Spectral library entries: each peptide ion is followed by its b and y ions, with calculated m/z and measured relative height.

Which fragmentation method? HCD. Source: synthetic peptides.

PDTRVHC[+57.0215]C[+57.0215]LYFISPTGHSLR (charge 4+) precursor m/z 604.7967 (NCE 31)
[175.119, 17] "y1"
[213.087, 8] "b2"
[256.651, 17] "y4²⁺"
[285.156, 10] "b5²⁺"
[285.161, 10] "y5²⁺"
[288.203, 5] "y2"
[335.685, 6] "y6²⁺"
[353.685, 3] "b6²⁺"
[375.235, 12] "y3"
[384.212, 73] "y7²⁺"
[427.728, 40] "y8²⁺"
[433.701, 8] "b7²⁺"
[484.270, 8] "y9²⁺"
[512.294, 13] "y4"
[513.716, 28] "b8²⁺"
[557.804, 9] "y10²⁺"
[569.315, 47] "y5"
[570.258, 50] "b9²⁺"
[570.941, 4] "y14³⁺"
[651.790, 100] "b10²⁺"
[670.363, 31] "y6"
[706.363, 14] "b6"
[725.324, 74] "b11²⁺"
[767.416, 76] "y7"
[781.866, 14] "b12²⁺"
[825.382, 15] "b13²⁺"
[854.448, 42] "y8"
[967.532, 6] "y9"

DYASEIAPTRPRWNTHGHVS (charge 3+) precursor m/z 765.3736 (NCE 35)
[106.050, 3] "y1"
[205.118, 10] "y2"
[279.098, 100] "b2"
[342.177, 10] "y3"
[350.135, 30] "b3"
[399.199, 8] "y4"
[437.167, 6] "b4"
[536.258, 4] "y5"
[566.209, 4] "b5"
[637.305, 2] "y6"
[724.369, 2] "y12²⁺"
[772.895, 15] "y13²⁺"
[808.414, 24] "y14²⁺"
[829.408, 2] "b14²⁺"
[864.956, 27] "y15²⁺"
[879.932, 2] "b15²⁺"
[929.477, 17] "y16²⁺"
[948.461, 9] "b16²⁺"
[972.993, 52] "y17²⁺"
[976.972, 23] "b17²⁺"
[1008.512, 42] "y18²⁺"
[1045.501, 10] "b18²⁺"
[1190.581, 3] "y10"

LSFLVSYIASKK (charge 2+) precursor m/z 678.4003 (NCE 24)
[147.113, 7] "y1"
[201.123, 10] "b2"
[275.208, 2] "y2"
[348.192, 34] "b3"
[362.240, 10] "y3"
[433.277, 29] "y4"
[448.266, 5] "y8²⁺"
[461.276, 30] "b4"
[504.808, 7] "y9²⁺"
[546.361, 9] "y5"
[560.344, 18] "b5"
[578.342, 89] "y10²⁺"
[621.858, 39] "y11²⁺"
[647.376, 2] "b6"
[709.424, 21] "y6"
[796.456, 100] "y7"
[895.525, 92] "y8"
[994.561, 2] "b9"
[1008.609, 35] "y9"
[1155.677, 19] "y10"
[1242.709, 6] "y11"

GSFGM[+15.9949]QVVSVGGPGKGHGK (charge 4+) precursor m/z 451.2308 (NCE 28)
[145.061, 11] "b2"
[147.113, 4] "y1"
[204.134, 8] "y2"
[298.503, 1] "y10³⁺"
[327.514, 1] "y11³⁺"
[340.696, 11] "y7²⁺"
[341.193, 6] "y3"
[349.151, 2] "b4"
[360.537, 3] "y12³⁺"
[369.206, 10] "y8²⁺"
[397.717, 52] "y9²⁺"
[398.215, 25] "y4"
[447.251, 25] "y10²⁺"
[485.258, 3] "y15³⁺"
[490.767, 100] "y11²⁺"
[496.186, 5] "b5"
[504.265, 1] "y16³⁺"
[540.301, 76] "y12²⁺"
[553.287, 6] "y17³⁺"
[583.331, 4] "y6"
[589.836, 11] "y13²⁺"
[624.245, 14] "b6"
[653.865, 7] "y14²⁺"
[680.384, 11] "y7"
[723.313, 14] "b7"
[727.383, 1] "y15²⁺"
[737.405, 6] "y8"
[755.893, 3] "y16²⁺"
[794.427, 35] "y9"
[893.495, 5] "y10"
[980.527, 4] "y11"
[1079.596, 2] "y12"

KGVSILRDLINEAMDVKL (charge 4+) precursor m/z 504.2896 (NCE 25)
[132.102, 7] "y1"
[237.650, 1] "y4²⁺"
[260.197, 11] "y2"
[303.170, 15] "y5²⁺"
[338.689, 5] "y6²⁺"
[359.265, 13] "y3"
[377.750, 1] "b7²⁺"
[403.210, 1] "y7²⁺"
[403.915, 4] "b11³⁺"
[435.264, 3] "b8²⁺"
[446.930, 22] "b12³⁺"
[460.231, 3] "y8²⁺"
[470.609, 5] "b13³⁺"
[474.292, 33] "y4"
[485.308, 1] "b5"
[491.806, 32] "b9²⁺"
[548.348, 51] "b10²⁺"
[669.891, 100] "b12²⁺"
[676.370, 16] "y6"
[705.409, 44] "b13²⁺"
[805.412, 4] "y7"
[828.443, 3] "b15²⁺"
[877.977, 2] "b16²⁺"
[919.455, 2] "y8"

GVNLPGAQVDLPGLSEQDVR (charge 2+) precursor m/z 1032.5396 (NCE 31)
[157.097, 11] "b2"
[175.119, 11] "y1"
[271.140, 98] "b3"
[274.187, 21] "y2"
[384.224, 11] "b4"
[517.273, 6] "y4"
[609.336, 9] "b7"
[646.315, 8] "y5"
[733.348, 16] "y6"
[737.394, 6] "b8"
[840.931, 59] "y16²⁺"
[897.473, 10] "y17²⁺"
[1000.506, 100] "y9"
[1064.573, 7] "b11"
[1113.590, 30] "y10"
[1228.617, 36] "y11"
[1327.685, 20] "y12"
[1455.744, 14] "y13"
[1583.802, 11] "y15"
[1680.855, 56] "y16"

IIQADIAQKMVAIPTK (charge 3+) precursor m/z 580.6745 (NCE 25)
[147.113, 1] "y1"
[227.175, 17] "b2"
[248.160, 1] "y2"
[345.213, 10] "y3"
[355.234, 4] "b3"
[426.271, 1] "b4"
[444.273, 1] "y8²⁺"
[458.297, 2] "y4"
[491.290, 2] "b9²⁺"
[508.302, 1] "y9²⁺"
[529.334, 4] "y5"
[541.298, 1] "b5"
[543.821, 2] "y10²⁺"
[556.810, 1] "b10²⁺"
[600.363, 3] "y11²⁺"
[606.344, 1] "b11²⁺"
[628.403, 3] "y6"
[641.863, 1] "b12²⁺"
[654.382, 1] "b6"
[657.876, 5] "y12²⁺"
[693.395, 24] "y13²⁺"
[725.419, 1] "b7"
[757.424, 100] "y14²⁺"
[759.443, 2] "y7"
[813.966, 13] "y15²⁺"
[853.478, 1] "b8"
[887.538, 1] "y8"
[981.573, 1] "b9"
[1015.597, 1] "y9"
[1086.634, 1] "y10"
[1282.719, 1] "b12"

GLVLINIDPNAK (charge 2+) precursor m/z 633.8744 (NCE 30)
[147.113, 19] "y1"
[171.113, 32] "b2"
[270.181, 100] "b3"
[383.265, 38] "b4"
[429.246, 86] "y4"
[496.349, 8] "b5"
[544.273, 27] "y5"
[657.357, 19] "y6"
[771.400, 85] "y7"
[884.484, 73] "y8"
[997.568, 37] "y9"
[1096.636, 13] "y10"

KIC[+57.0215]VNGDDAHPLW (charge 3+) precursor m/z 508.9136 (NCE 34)
[201.612, 4] "b3²⁺"
[205.097, 100] "y1"
[242.186, 18] "b2"
[308.168, 5] "b5²⁺"
[318.181, 12] "y2"
[336.679, 10] "b6²⁺"
[402.217, 51] "b3"
[415.234, 55] "y3"
[501.285, 40] "b4"
[552.293, 8] "y4"
[555.753, 34] "b10²⁺"
[604.280, 11] "b11²⁺"
[615.328, 5] "b5"
[623.330, 14] "y5"
[660.822, 5] "b12²⁺"
[672.350, 7] "b6"
[738.357, 27] "y6"
[787.377, 5] "b7"
[853.384, 7] "y7"
[902.404, 9] "b8"
[910.405, 16] "y8"
[973.441, 22] "b9"
[1024.448, 3] "y9"
[1110.500, 8] "b10"

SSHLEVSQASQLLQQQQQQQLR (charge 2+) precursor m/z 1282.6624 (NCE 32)
[175.119, 30] "y1"
[288.203, 10] "y2"
[312.130, 74] "b3"
[416.262, 14] "y3"
[425.214, 48] "b4"
[544.320, 16] "y4"
[554.257, 100] "b5"
[653.325, 79] "b6"
[672.379, 18] "y5"
[740.357, 20] "b7"
[800.437, 29] "y6"
[868.416, 21] "b8"
[928.496, 29] "y7"
[939.453, 43] "b9"
[1026.485, 16] "b10"
[1056.554, 48] "y8"
[1154.544, 17] "b11"
[1184.613, 54] "y9"
[1195.630, 17] "y20²⁺"
[1267.628, 33] "b12"
[1297.697, 51] "y10"
[1380.712, 24] "b13"
[1410.781, 35] "y11"
[1508.770, 8] "b14"
[1538.840, 23] "y12"
[1625.872, 38] "y13"
[1696.909, 34] "y14"
[1824.968, 19] "y15"
[1892.946, 9] "b17"
[1912.000, 35] "y16"

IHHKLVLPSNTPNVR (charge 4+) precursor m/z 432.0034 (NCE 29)
[175.119, 19] "y1"
[243.145, 19] "y4²⁺"
[251.150, 20] "b2"
[258.656, 5] "b4²⁺"
[274.187, 5] "y2"
[293.669, 3] "y5²⁺"
[315.198, 4] "b5²⁺"
[364.732, 6] "b6²⁺"
[388.230, 21] "y3"
[421.274, 15] "b7²⁺"
[469.800, 3] "b8²⁺"
[485.283, 100] "y4"
[513.316, 9] "b9²⁺"
[516.304, 3] "b4"
[570.338, 9] "b10²⁺"
[586.331, 5] "y5"
[629.388, 4] "b5"
[700.374, 1] "y6"
[728.457, 7] "b6"
[841.541, 10] "b7"

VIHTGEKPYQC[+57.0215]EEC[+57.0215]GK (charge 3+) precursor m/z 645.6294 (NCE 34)
[147.113, 94] "y1"
[204.134, 60] "y2"
[213.160, 18] "b2"
[350.219, 80] "b3"
[364.165, 35] "y3"
[493.208, 35] "y4"
[585.731, 27] "y9²⁺"
[782.281, 53] "y6"
[793.335, 75] "y13²⁺"
[910.339, 36] "y7"
[1170.455, 100] "y9"

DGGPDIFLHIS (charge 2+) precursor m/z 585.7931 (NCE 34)
[106.050, 4] "y1"
[110.071, 20] "imm H"
[173.056, 36] "b2"
[219.134, 17] "y2"
[230.077, 24] "b3"
[327.130, 12] "b4"
[356.193, 66] "y3"
[442.157, 18] "b5"
[469.277, 26] "y4"
[471.258, 100] "y8²⁺"
[476.730, 3] "b9²⁺"
[499.769, 13] "y9²⁺"
[533.272, 2] "b10²⁺"
[555.241, 6] "b6"
[616.345, 72] "y5"
[702.309, 2] "b7"
[729.429, 25] "y6"
[815.393, 2] "b8"
[844.456, 25] "y7"
[941.509, 14] "y8"
[952.452, 4] "b9"
[998.531, 3] "y9"
[1065.536, 3] "b10"

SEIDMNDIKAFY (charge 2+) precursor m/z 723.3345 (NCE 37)
[182.081, 19] "y1"
[217.082, 100] "b2"
[329.150, 14] "y2"
[330.166, 6] "b3"
[400.187, 1] "y3"
[445.193, 10] "b4"
[501.242, 1] "y8²⁺"
[528.282, 21] "y4"
[576.233, 1] "b5"
[641.366, 4] "y5"
[690.276, 1] "b6"
[756.393, 1] "y6"
[805.303, 2] "b7"
[870.436, 1] "y7"
[918.387, 1] "b8"
[1001.476, 1] "y8"
[1116.503, 2] "y9"
[1117.519, 3] "b10"
[1229.587, 1] "y10"